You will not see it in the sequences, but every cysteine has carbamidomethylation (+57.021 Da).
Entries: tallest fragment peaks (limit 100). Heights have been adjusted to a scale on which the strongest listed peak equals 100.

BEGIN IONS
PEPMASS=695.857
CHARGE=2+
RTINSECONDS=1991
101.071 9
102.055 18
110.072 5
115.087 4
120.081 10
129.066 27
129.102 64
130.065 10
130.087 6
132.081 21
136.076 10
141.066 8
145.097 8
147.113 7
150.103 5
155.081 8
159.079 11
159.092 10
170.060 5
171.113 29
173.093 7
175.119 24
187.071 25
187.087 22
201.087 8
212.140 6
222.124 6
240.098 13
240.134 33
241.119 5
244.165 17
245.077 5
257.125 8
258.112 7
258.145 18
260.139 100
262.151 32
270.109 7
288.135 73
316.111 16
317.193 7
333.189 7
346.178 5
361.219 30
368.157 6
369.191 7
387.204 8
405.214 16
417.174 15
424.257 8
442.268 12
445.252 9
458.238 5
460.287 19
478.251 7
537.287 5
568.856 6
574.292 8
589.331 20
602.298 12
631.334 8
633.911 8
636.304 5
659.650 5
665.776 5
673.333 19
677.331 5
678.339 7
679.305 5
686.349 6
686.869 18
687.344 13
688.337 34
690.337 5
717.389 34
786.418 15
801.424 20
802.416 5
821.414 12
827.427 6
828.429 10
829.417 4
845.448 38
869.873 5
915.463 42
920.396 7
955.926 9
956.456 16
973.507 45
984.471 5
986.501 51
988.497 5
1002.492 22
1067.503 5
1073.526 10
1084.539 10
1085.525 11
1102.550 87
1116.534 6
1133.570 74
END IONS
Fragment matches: 1133.57 y10, 986.50 y9, 915.46 y8, 688.34 y6, 240.13 b2-H2O, 175.12 y1, 801.42 y7, 102.06 a1, 258.15 b2, 405.21 b3, 687.34 prec-NH3^2, 120.08 F immonium, 445.25 y4, 101.07 Q immonium, 574.29 y5, 631.33 y11^2, 387.20 b3-H2O, 317.19 y3, 686.35 b6-NH3, 1116.53 y10-NH3, 241.12 b2-NH3, 458.24 y8^2
First choice: [Acetyl]-SKFANLNEQAAR
Match confidence: 0.85
Next best: anything else (0.15)
Modifications: acetylation on the N-terminus
Molecular formula: C59H95N19O20
Intensity explained: 26%

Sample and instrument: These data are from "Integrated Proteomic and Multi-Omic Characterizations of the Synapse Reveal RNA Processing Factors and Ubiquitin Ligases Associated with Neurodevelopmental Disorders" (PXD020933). Organisms in this study: Homo sapiens and Mus musculus. Sample details: strain: hiPSC-derived induced neurons; material: induced neurons; time: 3 weeks; extract: postsynaptic density fraction. Enzyme: trypsin. Spectra were recorded on Q Exactive using HCD fragmentation.